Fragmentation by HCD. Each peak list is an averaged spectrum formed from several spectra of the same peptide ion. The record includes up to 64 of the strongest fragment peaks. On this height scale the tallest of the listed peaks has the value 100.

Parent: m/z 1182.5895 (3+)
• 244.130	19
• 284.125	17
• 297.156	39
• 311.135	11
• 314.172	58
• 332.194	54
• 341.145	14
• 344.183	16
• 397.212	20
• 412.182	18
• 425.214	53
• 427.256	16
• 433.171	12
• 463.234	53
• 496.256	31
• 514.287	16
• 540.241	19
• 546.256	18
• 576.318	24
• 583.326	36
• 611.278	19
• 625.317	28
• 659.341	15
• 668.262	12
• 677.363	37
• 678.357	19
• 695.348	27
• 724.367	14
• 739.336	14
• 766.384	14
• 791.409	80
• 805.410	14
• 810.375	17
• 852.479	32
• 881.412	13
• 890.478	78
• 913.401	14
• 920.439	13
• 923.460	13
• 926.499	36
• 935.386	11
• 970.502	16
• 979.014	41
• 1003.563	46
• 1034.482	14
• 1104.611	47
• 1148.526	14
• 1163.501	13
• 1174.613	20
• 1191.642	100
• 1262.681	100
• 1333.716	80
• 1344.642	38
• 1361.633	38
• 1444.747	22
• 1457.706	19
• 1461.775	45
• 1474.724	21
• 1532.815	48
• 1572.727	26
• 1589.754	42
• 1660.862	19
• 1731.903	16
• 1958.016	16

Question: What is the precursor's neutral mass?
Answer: With 1.00728 as the proton mass, (m/z − 1.00728) × 3 = 3544.747 Da.

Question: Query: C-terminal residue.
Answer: K, lysine.

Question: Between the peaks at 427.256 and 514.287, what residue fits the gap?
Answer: The gap is 87.031, which matches serine (S), residue mass 87.032.

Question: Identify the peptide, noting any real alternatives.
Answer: AELLSYQDNNNVLDPQAQAQAASTLVNTLMGQK, almost certain

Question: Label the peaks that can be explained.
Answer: 332.194 = y3; 463.234 = y4; 576.318 = y5; 791.409 = y7; 890.478 = y8; 1003.563 = y9; 1104.611 = y10; 1191.642 = y11; 1262.681 = y12; 1333.716 = y13; 1461.775 = y14; 1532.815 = y15; 1660.862 = y16; 1731.903 = y17; 979.014 = y19++; 314.172 = b3; 427.256 = b4; 514.287 = b5; 805.410 = b7; 920.439 = b8; 1034.482 = b9; 1148.526 = b10; 1361.633 = b12; 1474.724 = b13; 1589.754 = b14; 1174.613 = y11-NH3; 1444.747 = y14-NH3; 970.502 = y19-NH3++; 659.341 = b6-H2O; 1457.706 = b13-NH3; 1572.727 = b14-NH3; 297.156 = int(PQA); 341.145 = int(DPQ); 412.182 = int(DPQA); 425.214 = int(PQAQ); 496.256 = int(PQAQA)

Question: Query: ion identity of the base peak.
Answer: The ion y11 gives the peak at m/z 1191.642; it corresponds to the last 11 residues (STLVNTLMGQK), charge 1+.

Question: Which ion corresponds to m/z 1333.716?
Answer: m/z 1333.716, ion y13, the last 13 residues (AASTLVNTLMGQK), charge 1+.

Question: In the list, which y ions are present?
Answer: y3, y4, y5, y7, y8, y9, y10, y11, y12, y13, y14, y15, y16, y17 and y19.